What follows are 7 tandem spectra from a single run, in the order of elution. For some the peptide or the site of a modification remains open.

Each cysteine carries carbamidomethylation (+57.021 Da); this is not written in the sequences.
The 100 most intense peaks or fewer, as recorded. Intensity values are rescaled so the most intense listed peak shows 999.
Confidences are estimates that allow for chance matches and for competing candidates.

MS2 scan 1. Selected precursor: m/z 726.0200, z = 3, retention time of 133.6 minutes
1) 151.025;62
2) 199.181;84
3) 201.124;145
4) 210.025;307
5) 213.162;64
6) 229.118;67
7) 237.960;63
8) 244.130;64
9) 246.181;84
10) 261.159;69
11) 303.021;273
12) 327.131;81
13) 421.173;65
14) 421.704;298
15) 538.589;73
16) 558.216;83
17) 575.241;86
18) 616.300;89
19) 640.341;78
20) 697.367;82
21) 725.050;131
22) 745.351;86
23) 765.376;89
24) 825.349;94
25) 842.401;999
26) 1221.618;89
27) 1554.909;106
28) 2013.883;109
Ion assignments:
842.40 → y7
421.70 → y7^2
765.38 → y13^2
616.30 → y5
745.35 → y6
261.16 → int. FL
213.16 → int. IV
Candidates:
1. AFSEIVPDTNFLPETENPR, probability 60%

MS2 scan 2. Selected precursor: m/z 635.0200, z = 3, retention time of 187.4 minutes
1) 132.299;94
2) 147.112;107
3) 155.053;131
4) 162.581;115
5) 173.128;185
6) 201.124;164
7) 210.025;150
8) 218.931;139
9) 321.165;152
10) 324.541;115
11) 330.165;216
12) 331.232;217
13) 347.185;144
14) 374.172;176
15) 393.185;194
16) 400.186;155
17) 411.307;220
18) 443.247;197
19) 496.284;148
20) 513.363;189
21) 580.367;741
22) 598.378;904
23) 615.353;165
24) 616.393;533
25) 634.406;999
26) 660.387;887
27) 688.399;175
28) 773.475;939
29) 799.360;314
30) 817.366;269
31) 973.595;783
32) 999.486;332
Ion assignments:
773.48 → y7
660.39 → y6
973.60 → y9
999.49 → b9-18
799.36 → b7-18
817.37 → b7
331.23 → y3
330.17 → int. IDT
443.25 → int. IIDT
374.17 → int. PEF
201.12 → y2-17
147.11 → y1
Candidates:
1. IPEFENSLSIIDTLIAK, probability 90%
From protein: Probable prefoldin subunit 3 (pfd-3, O18054)
Protein's organism: Caenorhabditis elegans
Order not shown by the fragments: I1-S7, S9-I10, D12-L14, I15-A16

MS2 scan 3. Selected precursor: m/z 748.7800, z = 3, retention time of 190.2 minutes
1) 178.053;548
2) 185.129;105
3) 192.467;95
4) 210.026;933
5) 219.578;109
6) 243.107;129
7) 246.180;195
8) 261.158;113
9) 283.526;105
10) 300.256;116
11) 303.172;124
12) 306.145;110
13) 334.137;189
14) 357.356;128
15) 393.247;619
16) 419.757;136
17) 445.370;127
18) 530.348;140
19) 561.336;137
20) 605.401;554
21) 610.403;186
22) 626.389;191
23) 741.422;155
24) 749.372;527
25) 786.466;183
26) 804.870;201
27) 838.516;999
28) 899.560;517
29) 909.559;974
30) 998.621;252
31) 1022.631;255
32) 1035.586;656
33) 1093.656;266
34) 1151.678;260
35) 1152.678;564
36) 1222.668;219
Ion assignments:
838.52 → b7
909.56 → b8
1035.59 → y18-18^2
393.25 → y3
605.40 → y5
1093.66 → y9
1151.68 → b10
1022.63 → b9
1222.67 → y10
246.18 → y2
610.40 → b5
419.76 → b7^2
243.11 → int. NQ
261.16 → int. IF
185.13 → int. AL
Candidates:
1. RLLNLLDALEFNQVVIFVK, probability 90%
From protein: Spliceosome RNA helicase DDX39B homolog (hel-1, Q18212)
Protein's organism: Caenorhabditis elegans
Order not shown by the fragments: R1-L5, L6-D7, F11-V14, V15-I16, V18-K19

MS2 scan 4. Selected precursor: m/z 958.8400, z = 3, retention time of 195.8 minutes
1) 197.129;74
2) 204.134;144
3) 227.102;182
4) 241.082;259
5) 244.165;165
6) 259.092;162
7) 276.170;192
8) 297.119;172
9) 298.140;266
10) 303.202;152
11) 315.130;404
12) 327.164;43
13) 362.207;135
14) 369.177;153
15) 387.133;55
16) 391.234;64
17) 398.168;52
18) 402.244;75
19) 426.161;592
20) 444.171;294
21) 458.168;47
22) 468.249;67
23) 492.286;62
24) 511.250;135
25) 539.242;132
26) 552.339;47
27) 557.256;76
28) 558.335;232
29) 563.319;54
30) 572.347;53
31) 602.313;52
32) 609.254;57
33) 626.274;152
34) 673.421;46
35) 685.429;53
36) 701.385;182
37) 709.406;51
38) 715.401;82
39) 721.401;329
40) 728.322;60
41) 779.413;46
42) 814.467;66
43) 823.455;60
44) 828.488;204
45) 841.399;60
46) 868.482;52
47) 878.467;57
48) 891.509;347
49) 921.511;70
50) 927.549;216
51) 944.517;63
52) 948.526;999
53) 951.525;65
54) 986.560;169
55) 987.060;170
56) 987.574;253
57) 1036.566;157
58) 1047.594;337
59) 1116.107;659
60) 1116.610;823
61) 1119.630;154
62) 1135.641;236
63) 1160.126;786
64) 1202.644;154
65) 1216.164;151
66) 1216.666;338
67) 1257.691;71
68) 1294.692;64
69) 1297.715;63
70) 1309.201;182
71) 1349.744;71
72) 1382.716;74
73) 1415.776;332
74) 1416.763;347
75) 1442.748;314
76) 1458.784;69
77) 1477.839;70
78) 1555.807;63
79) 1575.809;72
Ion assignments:
1116.61 → y20^2 M+1
1116.11 → y20^2
426.16 → b4-18
315.13 → int. EGQ
1216.67 → y22^2 M+1
444.17 → b4
241.08 → b2-18
1135.64 → y10
297.12 → int. EGQ-18
244.17 → y2
259.09 → b2
626.27 → b6-18
1216.16 → y22^2
539.24 → b5-18
557.26 → b5
1349.74 → y12
1477.84 → y13
391.23 → y3
944.52 → y17-17^2
492.29 → y4
563.32 → y5
327.16 → int. PQT
Candidates:
1. EEGQISPQTDAQLKDVVVNFLATFKP, probability 99%
From protein: ATP synthase subunit alpha, mitochondrial (atp-1, Q9XXK1)
Protein's organism: Caenorhabditis elegans
Order not shown by the fragments: G3-Q4, P7-L13, D15-V16, V17-L21, K25-P26

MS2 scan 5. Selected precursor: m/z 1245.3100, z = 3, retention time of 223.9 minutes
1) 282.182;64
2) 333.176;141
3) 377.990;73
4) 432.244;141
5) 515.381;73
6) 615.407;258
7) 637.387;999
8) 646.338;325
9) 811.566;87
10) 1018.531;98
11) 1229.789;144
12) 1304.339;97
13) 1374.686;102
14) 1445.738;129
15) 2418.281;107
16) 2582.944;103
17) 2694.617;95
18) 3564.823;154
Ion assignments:
646.34 → y6
333.18 → y3
432.24 → y4
1445.74 → y13
1374.69 → y12
1018.53 → y9
282.18 → b3-18
Candidates:
1. VTVVGVGQVGMACAYSILQQNLANELCLVDVVADK, probability 60%

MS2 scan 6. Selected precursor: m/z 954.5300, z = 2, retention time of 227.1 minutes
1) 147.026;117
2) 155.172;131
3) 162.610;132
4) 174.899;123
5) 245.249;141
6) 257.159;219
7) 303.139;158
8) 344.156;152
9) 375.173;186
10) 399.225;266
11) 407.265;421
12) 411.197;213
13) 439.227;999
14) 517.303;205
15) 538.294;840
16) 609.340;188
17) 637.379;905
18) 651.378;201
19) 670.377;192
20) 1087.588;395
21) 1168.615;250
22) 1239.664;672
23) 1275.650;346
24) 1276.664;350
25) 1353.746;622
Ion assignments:
439.23 → b6-18
538.29 → b7-18
1239.66 → y10
407.27 → y3
1168.62 → y9
257.16 → int. QK
651.38 → b8-18
344.16 → b5
Candidates:
1. GTGGALVLAIYDEIQKFL, probability 35%
2. GTGGALVLAIYDEIQKFI, probability 25%
Leucine and isoleucine cannot be told apart here.

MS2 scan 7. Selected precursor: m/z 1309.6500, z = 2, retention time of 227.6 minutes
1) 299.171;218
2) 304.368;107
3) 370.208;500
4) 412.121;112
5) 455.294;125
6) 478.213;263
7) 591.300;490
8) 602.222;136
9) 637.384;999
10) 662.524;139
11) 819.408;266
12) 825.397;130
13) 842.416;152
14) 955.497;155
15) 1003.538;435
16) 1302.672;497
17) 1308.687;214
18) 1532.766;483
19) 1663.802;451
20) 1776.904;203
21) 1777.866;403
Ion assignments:
370.21 → b4
1302.67 → y12
591.30 → y5
1532.77 → y14
1663.80 → y15
1003.54 → y9
819.41 → y7
478.21 → y4
299.17 → b3
1776.90 → y16
955.50 → b9
842.42 → b8
825.40 → b8-17
Candidates:
1. ALNALCAQLMTELADALEVLDTDK, probability 90%
From protein: Probable enoyl-CoA hydratase, mitochondrial (ech-6, P34559)
Protein's organism: Caenorhabditis elegans
Order not shown by the fragments: A1-N3, L5-Q8, T11-E12, L13-D15, A16-L17, E18-V19, D21-K24

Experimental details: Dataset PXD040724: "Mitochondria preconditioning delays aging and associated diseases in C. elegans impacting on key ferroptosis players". The sample was taken from Caenorhabditis elegans. Recorded for this sample: material: whole worms; extract: tryptic digest of worm lysate. Proteolysis: trypsin. Instrument of acquisition: Q Exactive.